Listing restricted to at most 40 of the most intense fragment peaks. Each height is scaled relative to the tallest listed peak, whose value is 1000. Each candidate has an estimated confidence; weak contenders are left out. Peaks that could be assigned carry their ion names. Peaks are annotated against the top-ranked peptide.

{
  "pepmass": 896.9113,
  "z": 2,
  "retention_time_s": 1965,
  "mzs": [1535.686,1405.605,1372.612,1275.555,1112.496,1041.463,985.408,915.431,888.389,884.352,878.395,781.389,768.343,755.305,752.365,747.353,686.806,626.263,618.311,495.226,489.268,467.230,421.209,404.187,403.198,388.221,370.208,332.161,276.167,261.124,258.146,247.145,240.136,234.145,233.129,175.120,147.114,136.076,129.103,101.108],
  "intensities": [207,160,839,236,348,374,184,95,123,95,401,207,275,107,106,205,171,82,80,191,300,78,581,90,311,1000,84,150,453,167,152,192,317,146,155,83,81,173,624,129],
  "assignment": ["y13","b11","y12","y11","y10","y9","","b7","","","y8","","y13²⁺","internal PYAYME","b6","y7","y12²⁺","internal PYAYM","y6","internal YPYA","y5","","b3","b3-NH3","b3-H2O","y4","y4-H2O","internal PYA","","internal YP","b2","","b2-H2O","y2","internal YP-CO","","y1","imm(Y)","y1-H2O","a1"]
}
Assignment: KEYPYAYMEETPGSK (prob. 99%)
Modifications: none
Chemical formula: C81H117N17O27S
Precursor mass error: +3.1 ppm
Backbone bonds with an ion: 12 of 14
Protein match: Acetolactate synthase catalytic subunit, mitochondrial (ILV2, P07342)
Taxon: Saccharomyces cerevisiae

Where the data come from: organism=Saccharomyces cerevisiae. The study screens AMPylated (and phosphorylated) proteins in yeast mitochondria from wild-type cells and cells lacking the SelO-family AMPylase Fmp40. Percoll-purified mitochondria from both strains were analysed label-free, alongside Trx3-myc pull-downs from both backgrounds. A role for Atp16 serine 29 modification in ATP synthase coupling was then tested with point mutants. Recorded for this sample: material: mitochondria; genotype: wild type; method: Orbitrap Exploris 480, DDA positive mode. The enzyme used for digestion was trypsin. The data were collected using HCD fragmentation.